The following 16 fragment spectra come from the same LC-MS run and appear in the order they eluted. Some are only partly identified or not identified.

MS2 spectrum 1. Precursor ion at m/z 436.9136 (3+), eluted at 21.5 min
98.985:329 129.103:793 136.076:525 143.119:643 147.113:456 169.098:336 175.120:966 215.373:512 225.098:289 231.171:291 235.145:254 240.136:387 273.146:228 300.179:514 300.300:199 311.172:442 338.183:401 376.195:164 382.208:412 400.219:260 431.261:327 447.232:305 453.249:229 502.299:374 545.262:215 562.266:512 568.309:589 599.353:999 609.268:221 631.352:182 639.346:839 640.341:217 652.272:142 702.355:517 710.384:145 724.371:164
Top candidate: GKPINEAPVVER
P(correct): 85%
Could also be: none in contention
Explained intensity: 34%
Protein's organism: Plasmodium falciparum
Order taken from the database: G1-N5, V9-E11
Interpreted peaks:
b2-NH3 169.10
y1 175.12
y5++ 300.18
b6-H2O++ 311.17
y7++ 400.22
y4 502.30
y5 599.35
b6 639.35
b7 710.38

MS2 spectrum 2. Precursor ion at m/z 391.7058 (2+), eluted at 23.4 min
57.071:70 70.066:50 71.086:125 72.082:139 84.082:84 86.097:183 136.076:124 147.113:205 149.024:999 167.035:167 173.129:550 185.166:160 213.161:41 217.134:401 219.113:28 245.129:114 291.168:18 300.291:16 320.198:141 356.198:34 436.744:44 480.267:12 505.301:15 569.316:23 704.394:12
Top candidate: YNITGSK
P(correct): 30%
Could also be: none in contention
Interpreted peaks:
imm K-NH3 84.08
imm L/I 86.10
imm Y 136.08
y1 147.11
y3 291.17
y5 505.30

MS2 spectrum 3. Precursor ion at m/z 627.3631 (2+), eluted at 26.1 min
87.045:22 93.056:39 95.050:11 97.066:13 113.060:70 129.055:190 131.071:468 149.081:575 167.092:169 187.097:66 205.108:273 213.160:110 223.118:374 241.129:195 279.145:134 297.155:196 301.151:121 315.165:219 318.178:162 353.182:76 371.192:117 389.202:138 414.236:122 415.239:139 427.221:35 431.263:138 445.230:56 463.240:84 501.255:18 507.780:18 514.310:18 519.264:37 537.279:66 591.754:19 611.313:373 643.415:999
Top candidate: no peptide assigned

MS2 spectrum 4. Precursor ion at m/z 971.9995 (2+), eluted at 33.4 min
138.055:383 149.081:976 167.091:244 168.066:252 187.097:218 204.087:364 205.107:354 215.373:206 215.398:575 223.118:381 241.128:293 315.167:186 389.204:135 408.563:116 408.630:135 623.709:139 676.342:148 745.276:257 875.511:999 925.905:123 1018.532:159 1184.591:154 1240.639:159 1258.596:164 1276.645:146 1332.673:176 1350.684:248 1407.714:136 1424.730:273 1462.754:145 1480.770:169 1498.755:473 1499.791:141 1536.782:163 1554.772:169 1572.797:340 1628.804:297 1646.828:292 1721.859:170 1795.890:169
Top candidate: no peptide assigned

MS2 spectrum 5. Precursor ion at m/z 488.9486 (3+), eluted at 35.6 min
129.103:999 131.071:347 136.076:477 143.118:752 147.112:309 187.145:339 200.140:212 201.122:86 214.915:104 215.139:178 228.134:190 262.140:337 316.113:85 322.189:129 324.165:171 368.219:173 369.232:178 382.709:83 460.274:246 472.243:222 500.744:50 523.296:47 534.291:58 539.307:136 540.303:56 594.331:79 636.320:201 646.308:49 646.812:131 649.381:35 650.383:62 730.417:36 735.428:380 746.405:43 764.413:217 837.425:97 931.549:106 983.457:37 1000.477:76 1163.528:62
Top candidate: YKEIPVPVHVQR
P(correct): 45%
Could also be: none in contention
Interpreted peaks:
imm Y 136.08
y6++ 368.22
b9-H2O++ 523.30
b4 534.29
y4 539.31
b6 730.42
y6 735.43
y8 931.55

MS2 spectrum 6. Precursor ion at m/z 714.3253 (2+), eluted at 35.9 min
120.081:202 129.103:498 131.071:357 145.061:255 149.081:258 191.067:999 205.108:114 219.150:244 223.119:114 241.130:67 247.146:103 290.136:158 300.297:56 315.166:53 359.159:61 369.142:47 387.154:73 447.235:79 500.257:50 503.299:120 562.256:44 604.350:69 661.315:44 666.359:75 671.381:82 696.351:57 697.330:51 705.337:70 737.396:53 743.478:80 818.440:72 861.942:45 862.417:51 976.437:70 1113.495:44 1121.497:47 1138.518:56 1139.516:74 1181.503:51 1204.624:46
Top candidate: unknown

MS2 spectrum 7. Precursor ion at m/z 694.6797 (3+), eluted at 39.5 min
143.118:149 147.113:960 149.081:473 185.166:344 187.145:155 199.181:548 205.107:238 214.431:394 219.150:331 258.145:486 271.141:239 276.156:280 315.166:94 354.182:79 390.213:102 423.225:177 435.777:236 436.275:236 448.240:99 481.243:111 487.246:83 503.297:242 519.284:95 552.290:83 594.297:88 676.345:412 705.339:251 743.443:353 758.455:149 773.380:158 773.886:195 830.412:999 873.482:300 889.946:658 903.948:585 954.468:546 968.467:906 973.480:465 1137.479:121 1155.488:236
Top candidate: LIFVREDREENSGNFEK
P(correct): 90%
Could also be: none in contention
Explained intensity: 46%
Protein's organism: Plasmodium falciparum
Order taken from the database: L1-E6, R8-S12
Interpreted peaks:
y1 147.11
a2 199.18
y2-H2O 258.15
y2 276.16
y3 423.23
y5 594.30
b6 758.46
b13++ 773.38
b13++ iso1 773.89
b14++ 830.41
b7 873.48
b15++ 903.95
b16++ 968.47

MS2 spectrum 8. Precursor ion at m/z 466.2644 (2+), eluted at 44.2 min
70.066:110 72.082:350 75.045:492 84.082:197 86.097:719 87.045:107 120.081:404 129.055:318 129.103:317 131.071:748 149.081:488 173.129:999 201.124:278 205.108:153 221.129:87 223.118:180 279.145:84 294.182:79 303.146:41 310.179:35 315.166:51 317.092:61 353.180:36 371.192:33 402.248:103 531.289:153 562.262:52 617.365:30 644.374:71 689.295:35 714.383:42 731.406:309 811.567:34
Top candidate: SLSIELRN
P(correct): 75%
Could also be: none in contention
Interpreted peaks:
imm L/I 86.10
a2 173.13
b2 201.12
y3 402.25
y4 531.29
y5 644.37
y6-NH3 714.38
y6 731.41

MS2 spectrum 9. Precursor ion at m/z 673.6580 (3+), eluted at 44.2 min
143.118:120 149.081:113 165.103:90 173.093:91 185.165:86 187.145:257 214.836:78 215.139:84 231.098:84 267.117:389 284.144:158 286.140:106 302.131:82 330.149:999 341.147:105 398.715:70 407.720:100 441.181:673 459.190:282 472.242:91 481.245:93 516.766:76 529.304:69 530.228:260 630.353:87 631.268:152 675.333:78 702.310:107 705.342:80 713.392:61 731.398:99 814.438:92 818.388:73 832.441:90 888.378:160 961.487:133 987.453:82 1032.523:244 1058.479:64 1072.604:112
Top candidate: NTNVEIDNSAEKNKEGEK
P(correct): 40%
Could also be: none in contention
Interpreted peaks:
y7-H2O++ 407.72
y8-H2O++ 472.24
y8++ 481.25
y9++ 516.77
y7-H2O 814.44
y7 832.44
y8 961.49
b9 987.45
y9 1032.52
b10 1058.48

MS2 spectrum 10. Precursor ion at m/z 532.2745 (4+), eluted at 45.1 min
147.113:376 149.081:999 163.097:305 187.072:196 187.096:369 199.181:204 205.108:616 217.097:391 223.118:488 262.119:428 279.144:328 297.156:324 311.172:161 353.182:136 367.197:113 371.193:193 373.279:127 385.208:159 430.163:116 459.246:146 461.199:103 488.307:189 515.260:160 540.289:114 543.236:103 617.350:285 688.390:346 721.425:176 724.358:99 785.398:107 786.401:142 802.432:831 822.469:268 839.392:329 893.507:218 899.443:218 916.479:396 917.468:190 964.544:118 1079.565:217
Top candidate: no reliable match

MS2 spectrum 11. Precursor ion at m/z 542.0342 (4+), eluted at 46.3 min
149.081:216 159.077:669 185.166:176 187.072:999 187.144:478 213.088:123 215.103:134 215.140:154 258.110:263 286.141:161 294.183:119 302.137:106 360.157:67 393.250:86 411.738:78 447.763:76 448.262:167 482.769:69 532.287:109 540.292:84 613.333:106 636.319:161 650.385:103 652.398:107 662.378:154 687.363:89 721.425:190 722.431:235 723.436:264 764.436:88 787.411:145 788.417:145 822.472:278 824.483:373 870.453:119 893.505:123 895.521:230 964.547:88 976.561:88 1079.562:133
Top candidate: unidentified

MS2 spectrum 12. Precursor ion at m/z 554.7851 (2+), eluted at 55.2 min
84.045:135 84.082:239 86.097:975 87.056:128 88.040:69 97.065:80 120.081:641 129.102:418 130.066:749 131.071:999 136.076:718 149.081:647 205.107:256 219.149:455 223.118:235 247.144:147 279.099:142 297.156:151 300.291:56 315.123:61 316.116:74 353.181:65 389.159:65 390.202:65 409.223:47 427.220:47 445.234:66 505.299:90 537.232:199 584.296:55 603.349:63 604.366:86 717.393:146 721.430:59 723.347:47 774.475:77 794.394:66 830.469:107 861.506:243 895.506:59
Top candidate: YDINSIVER
P(correct): 60%
Could also be: none in contention
Interpreted peaks:
imm E-H2O 84.05
imm L/I 86.10
imm N 87.06
imm D 88.04
imm Y 136.08
b2 279.10
y5 603.35
y6 717.39
y7 830.47

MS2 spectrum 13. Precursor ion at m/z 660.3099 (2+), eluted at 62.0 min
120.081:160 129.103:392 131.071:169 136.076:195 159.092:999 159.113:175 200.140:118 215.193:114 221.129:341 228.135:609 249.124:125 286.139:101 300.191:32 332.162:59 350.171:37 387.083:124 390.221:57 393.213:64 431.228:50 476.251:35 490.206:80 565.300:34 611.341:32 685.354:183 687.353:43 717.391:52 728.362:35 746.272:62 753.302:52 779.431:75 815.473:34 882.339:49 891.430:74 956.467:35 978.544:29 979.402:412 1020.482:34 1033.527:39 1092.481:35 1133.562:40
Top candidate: unidentified
Some peaks fit a peptide that may have been co-isolated: SVIEYYAM[+15.9949]LSK (2+, m/z 660.33): b3 300.19, y5 565.30, y6 728.36, y7 891.43, y9 1133.56

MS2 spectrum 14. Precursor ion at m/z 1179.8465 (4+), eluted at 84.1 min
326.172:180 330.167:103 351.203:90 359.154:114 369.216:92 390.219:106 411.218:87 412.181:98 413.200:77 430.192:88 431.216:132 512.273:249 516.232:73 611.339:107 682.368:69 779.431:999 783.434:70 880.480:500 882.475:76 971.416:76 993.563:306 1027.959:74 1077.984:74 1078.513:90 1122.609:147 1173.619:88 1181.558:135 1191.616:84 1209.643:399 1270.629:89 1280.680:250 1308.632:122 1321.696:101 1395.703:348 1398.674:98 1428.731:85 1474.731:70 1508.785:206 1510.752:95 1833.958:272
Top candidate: not identified

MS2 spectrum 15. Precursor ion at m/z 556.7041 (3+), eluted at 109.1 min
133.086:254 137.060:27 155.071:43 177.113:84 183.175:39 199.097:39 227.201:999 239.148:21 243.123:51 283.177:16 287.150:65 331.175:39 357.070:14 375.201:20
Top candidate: not identified

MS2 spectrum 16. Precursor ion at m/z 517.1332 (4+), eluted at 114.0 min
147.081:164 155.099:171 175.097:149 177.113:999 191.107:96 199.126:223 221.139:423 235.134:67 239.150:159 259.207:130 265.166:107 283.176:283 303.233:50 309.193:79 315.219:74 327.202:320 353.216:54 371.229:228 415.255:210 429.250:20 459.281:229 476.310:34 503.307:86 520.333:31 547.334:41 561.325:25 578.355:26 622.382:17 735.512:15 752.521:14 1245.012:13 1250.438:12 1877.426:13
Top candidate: no confident match

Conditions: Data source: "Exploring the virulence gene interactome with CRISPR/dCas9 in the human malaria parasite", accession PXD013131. Sample organism: Plasmodium falciparum 3D7. Formaldehyde cross-linked ring-stage parasites, nuclear chromatin sonicated, anti-HA immunoprecipitation of dCas9-3HA, on-bead trypsin/LysC digestion, C18 StageTip desalting; nanoLC-MS/MS data-dependent label-free on Q Exactive HF-X. Sample conditions: strain: 3D7. Proteins were proteolysed with trypsin. The instrument was Q Exactive HF-X, and the fragmentation method was HCD.